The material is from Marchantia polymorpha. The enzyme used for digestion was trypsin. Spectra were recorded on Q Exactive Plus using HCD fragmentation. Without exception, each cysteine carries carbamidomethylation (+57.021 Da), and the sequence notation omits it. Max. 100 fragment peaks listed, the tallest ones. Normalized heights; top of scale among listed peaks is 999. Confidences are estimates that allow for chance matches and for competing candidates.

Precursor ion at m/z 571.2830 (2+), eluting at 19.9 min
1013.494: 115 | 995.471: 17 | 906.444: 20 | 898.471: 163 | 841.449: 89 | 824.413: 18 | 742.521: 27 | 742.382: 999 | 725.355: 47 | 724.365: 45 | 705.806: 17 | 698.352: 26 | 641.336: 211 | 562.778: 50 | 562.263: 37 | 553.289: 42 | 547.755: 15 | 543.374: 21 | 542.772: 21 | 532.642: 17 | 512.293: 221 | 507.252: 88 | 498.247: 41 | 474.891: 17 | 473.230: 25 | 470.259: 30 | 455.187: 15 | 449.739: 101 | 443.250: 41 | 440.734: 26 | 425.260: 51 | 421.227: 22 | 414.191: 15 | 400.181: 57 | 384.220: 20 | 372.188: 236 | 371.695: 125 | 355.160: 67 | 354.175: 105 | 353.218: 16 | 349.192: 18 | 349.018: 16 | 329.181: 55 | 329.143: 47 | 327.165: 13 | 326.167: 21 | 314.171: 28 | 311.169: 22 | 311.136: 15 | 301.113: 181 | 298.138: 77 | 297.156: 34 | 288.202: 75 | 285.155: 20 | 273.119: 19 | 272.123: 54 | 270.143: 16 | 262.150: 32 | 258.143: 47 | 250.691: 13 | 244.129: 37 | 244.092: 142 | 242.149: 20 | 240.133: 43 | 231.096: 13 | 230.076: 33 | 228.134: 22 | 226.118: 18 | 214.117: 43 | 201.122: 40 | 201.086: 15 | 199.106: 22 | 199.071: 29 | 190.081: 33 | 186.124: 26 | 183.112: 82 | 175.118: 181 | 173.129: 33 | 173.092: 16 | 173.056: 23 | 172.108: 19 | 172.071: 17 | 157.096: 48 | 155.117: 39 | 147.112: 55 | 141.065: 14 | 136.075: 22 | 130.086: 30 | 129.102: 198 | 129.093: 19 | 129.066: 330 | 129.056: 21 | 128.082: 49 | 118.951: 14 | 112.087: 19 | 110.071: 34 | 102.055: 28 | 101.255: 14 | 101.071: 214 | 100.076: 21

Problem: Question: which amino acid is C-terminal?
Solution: R = arginine.

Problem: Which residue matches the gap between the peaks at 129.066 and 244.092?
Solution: Gap: 115.026 | Match: aspartate (D) | Residue mass: 115.027

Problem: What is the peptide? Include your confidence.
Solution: GADGVTESHIR (0.99)

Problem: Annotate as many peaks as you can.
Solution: 175.118 y1 | 288.202 y2 | 425.260 y3 | 512.293 y4 | 641.336 y5 | 742.382 y6 | 371.695 y6^2 | 841.449 y7 | 421.227 y7^2 | 898.471 y8 | 449.739 y8^2 | 1013.494 y9 | 507.252 y9^2 | 542.772 y10^2 | 129.066 b2 | 244.092 b3 | 301.113 b4 | 400.181 b5 | 724.365 y6-H2O | 725.355 y6-NH3 | 440.734 y8-H2O^2 | 498.247 y9-H2O^2 | 101.071 a2 | 273.119 a4 | 372.188 a5 | 129.102 internal GV-CO | 157.096 internal GV | 173.056 internal DG | 173.129 internal VT-CO | 183.112 internal VT-H2O | 201.122 internal VT | 231.096 internal TE | 240.133 internal GVT-H2O | 258.143 internal GVT | 272.123 internal DGV | 455.187 internal TESH | 102.055 immonium E | 110.071 immonium H | 112.087 immonium R-NH3

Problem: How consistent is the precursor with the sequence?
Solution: Theory gives m/z 571.2835; the error is then -0.8 ppm.

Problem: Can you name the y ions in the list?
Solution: y1, y2, y3, y4, y5, y6, y7, y8, y9 and y10.

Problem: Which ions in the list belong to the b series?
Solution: b2, b3, b4 and b5.